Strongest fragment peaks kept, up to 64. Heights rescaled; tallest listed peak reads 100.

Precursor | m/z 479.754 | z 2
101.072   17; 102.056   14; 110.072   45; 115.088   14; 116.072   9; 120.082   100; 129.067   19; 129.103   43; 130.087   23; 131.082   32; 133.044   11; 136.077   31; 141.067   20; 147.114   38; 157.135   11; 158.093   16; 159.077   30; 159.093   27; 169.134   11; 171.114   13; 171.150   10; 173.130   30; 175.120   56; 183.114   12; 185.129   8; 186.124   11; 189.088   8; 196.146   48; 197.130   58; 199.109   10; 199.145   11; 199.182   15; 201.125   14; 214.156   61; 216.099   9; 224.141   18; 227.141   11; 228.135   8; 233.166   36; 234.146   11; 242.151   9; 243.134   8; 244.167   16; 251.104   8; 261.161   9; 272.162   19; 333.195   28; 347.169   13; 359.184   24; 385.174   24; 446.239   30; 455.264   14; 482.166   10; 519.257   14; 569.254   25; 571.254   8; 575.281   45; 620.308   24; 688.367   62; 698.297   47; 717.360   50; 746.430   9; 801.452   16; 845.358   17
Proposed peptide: QLPTGEWK
Confidence: firm, 99%
Mods: none
Molecular formula: C44H67N11O13
Monoisotopic mass: 957.4920 Da
Intensity explained: 28%
Bonds covered: 5 of 7
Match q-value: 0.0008
From protein: Lanosterol synthase (ERG7, Q04782)
Taxon: Candida albicans
Measured neutral mass: 957.493 Da
Order taken from the database: Q1-L2, G5-E6
Annotation: [(101.072, "a1"), (102.056, "imm. E"), (129.103, "y1-H2O"), (130.087, "y1-NH3"), (147.114, "y1"), (159.093, "imm. W"), (214.156, "a2"), (224.141, "b2-H2O"), (242.151, "b2"), (333.195, "y2"), (359.184, "y6++"), (385.174, "internal PTGE"), (519.257, "y4"), (571.254, "internal PTGEW"), (620.308, "y5"), (717.360, "y6")]

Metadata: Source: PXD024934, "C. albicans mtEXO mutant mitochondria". The sample derives from Candida albicans. Experimental condition: material: isolated mitochondria; extract: FASP trypsin digest. Digestion enzyme: trypsin. The instrument was LTQ Orbitrap Elite, and the fragmentation method was HCD.